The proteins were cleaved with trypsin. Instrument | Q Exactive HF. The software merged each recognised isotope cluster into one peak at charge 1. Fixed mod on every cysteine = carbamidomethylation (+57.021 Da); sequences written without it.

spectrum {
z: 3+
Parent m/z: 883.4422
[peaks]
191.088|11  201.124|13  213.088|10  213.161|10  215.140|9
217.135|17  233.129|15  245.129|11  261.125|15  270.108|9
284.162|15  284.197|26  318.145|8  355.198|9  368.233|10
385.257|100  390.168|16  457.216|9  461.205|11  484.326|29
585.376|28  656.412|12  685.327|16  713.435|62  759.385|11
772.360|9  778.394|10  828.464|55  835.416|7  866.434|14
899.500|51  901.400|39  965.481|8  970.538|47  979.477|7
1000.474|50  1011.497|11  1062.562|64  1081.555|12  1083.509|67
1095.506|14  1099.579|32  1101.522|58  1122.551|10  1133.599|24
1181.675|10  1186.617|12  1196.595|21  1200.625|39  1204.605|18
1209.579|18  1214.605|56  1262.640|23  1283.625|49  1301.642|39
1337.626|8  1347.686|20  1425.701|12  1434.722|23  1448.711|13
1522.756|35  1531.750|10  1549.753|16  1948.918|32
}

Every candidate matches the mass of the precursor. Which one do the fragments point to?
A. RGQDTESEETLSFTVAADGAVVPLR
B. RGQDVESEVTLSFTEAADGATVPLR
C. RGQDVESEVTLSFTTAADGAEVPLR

It is B, RGQDVESEVTLSFTEAADGATVPLR. Matched b and y ions per candidate: 3 for A, 22 for B and 16 for C.

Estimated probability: 99%
Ions assigned: y3 = 385.26 | y4 = 484.33 | y5 = 585.38 | y6 = 656.41 | y7 = 713.44 | y8 = 828.46 | y9 = 899.50 | y10 = 970.54 | y11 = 1099.58 | y12 = 1200.63 | y13 = 1347.69 | y14 = 1434.72 | b4 = 457.22 | b6 = 685.33 | b7 = 772.36 | b8 = 901.40 | b9 = 1000.47 | b10 = 1101.52 | b11 = 1214.61 | b12 = 1301.64 | b13 = 1448.71 | b14 = 1549.75 | y3-NH3 = 368.23 | y11-H2O = 1081.56 | y23-NH3++ = 1209.58 | b10-H2O = 1083.51 | b11-H2O = 1196.60 | b12-H2O = 1283.63 | b14-H2O = 1531.75 | a11 = 1186.62 | internal-VT = 201.12 | internal-TL = 215.14